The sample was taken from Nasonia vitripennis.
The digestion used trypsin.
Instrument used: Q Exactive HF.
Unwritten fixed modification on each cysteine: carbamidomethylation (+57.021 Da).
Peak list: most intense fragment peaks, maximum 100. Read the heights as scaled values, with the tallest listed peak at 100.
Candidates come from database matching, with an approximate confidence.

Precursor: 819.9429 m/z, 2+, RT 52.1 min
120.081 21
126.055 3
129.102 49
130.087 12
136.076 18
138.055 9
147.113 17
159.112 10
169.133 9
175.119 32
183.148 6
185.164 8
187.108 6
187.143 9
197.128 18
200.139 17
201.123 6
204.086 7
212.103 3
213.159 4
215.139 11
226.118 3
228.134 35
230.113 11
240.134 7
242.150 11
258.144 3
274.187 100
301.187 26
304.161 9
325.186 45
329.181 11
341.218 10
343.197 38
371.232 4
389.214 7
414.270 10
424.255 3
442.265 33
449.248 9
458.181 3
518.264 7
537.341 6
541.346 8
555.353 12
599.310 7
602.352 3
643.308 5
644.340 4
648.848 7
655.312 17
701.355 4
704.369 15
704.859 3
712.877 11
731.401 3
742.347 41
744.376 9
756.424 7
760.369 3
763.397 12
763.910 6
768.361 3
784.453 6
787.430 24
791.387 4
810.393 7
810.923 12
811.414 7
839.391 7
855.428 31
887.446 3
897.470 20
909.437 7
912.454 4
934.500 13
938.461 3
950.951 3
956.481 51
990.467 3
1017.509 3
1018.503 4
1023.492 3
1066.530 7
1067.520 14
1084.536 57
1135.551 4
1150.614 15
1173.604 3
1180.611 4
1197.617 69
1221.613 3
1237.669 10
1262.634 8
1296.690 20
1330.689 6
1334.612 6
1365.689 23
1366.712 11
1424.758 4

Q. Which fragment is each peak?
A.
m/z 175.119: y1
m/z 274.187: y2
m/z 389.214: y3
m/z 518.264: y4
m/z 655.312: y5
m/z 742.347: y6
m/z 855.428: y7
m/z 956.481: y8
m/z 1084.536: y9
m/z 1197.617: y10
m/z 599.310: y10++
m/z 1296.690: y11
m/z 648.848: y11++
m/z 1424.758: y12
m/z 712.877: y12++
m/z 763.397: y13++
m/z 215.139: b2
m/z 343.197: b3
m/z 442.265: b4
m/z 555.353: b5
m/z 784.453: b7
m/z 1365.689: b12
m/z 938.461: y8-H2O
m/z 1066.530: y9-H2O
m/z 1067.520: y9-NH3
m/z 704.369: y12-NH3++
m/z 197.128: b2-H2O
m/z 325.186: b3-H2O
m/z 424.255: b4-H2O
m/z 537.341: b5-H2O
m/z 187.143: a2
m/z 414.270: a4
m/z 185.164: internal-VL-CO
m/z 200.139: internal-QV-CO
m/z 201.123: internal-LS
m/z 212.103: internal-TQ-H2O
m/z 213.159: internal-VL
m/z 228.134: internal-QV
m/z 230.113: internal-TQ
m/z 242.150: internal-LQ
m/z 329.181: internal-TQV
m/z 341.218: internal-QVL

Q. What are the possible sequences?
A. {"LTQVLQTLSHEDVR": "99%"}

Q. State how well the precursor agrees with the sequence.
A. m/z calculated: 819.9441. Resulting error: -1.5 ppm.

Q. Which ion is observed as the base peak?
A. That's y2 at m/z 274.187, in other words the last 2 residues (VR), charge 1+.